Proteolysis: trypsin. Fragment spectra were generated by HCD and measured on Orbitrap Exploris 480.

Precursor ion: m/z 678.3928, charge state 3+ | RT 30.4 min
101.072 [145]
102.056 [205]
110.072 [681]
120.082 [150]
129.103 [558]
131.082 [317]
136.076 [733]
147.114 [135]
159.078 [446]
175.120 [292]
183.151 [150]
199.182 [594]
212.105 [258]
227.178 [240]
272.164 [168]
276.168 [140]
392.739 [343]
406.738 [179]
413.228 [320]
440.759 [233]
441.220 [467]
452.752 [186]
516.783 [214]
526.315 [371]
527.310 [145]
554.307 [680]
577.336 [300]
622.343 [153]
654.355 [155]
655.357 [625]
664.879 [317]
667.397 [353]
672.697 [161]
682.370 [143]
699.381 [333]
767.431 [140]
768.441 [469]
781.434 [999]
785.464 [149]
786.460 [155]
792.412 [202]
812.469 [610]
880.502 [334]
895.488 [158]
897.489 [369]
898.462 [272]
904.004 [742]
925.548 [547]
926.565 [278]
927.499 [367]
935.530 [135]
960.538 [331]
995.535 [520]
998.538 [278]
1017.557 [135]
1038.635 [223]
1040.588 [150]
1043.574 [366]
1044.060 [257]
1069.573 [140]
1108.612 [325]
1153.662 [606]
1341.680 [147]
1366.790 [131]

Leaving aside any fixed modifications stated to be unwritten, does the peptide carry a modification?
No modification to report.

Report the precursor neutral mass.
That works out to 2032.157 Da: (m/z − 1.00728) × 3.

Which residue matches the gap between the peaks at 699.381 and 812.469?
Delta = 113.088; match: leucine or isoleucine (L/I) (residue mass 113.084).

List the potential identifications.
ILSDRNLLLDVNLIHER
Match confidence: secure

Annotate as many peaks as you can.
781.434 (y6) | 904.004 (y15++) | 110.072 (H immonium) | 554.307 (y4) | 812.469 (b7) | 1153.662 (b10) | 199.182 (a2) | 925.548 (b8) | 995.535 (y8) | 441.220 (y3) | 667.397 (y5) | 880.502 (y7) | 699.381 (b6) | 960.538 (y16++) | 1108.612 (y9) | 577.336 (b10++) | 175.120 (y1) | 212.105 (y3-H2O++) | 227.178 (b2) | 440.759 (y7++) | 1038.635 (b9) | 102.056 (E immonium) | 406.738 (b7++) | 895.488 (y15-NH3++) | 1366.790 (b12)
Likely interfering peptide: SALPNSEILIHQPLIGGHGLSGQATEIEIHTR [z=5] - 159.078 (b2) | 272.164 (b3) | 276.168 (y2) | 413.228 (y3) | 526.315 (y4) | 655.357 (y5) | 768.441 (y6) | 897.489 (y7) | 1069.573 (y9) | 1341.680 (y12)